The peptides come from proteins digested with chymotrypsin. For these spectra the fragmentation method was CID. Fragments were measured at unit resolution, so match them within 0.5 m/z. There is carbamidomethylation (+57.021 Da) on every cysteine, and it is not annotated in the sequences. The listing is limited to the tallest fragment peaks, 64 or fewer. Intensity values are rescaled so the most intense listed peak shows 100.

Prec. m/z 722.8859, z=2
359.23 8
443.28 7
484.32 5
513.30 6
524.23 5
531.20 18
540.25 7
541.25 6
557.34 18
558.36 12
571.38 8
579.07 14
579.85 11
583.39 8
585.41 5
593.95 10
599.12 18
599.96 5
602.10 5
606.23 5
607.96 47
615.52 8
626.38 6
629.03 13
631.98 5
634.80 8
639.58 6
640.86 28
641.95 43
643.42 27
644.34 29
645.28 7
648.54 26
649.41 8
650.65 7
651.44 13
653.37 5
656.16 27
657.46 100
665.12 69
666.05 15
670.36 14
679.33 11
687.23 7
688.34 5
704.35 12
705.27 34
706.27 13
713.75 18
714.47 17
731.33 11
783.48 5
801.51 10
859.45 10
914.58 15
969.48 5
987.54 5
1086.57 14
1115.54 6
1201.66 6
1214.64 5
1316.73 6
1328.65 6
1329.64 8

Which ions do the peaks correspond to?
714.47 is y6; 801.51 is y7 +S; 914.58 is y8 +I; 1086.57 is y10 +GD; 1201.66 is y11 +D; 1316.73 is y12 +D; 359.23 is b3 +KDD; 531.20 is b5 +GD; 644.34 is b6 +I; 731.33 is b7 +S; 859.45 is b8 +K; 987.54 is b9 +Q; 1115.54 is b10 +Q; 1214.64 is b11 +V; 607.96 is b11++; 657.46 is b12++ +V; 783.48 is y7-H2O; 513.30 is b5-H2O; 626.38 is b6-H2O; 969.48 is b9-H2O; 713.75 is precursor-H2O++; 645.28 is b6 M+1

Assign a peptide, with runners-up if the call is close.
KDDGDISKQQVVL - very strong

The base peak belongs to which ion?
The m/z 657.46 peak is b12++, meaning the first 12 residues (KDDGDISKQQVV), charge 2+.

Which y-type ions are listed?
y6, y7, y8, y10, y11 and y12.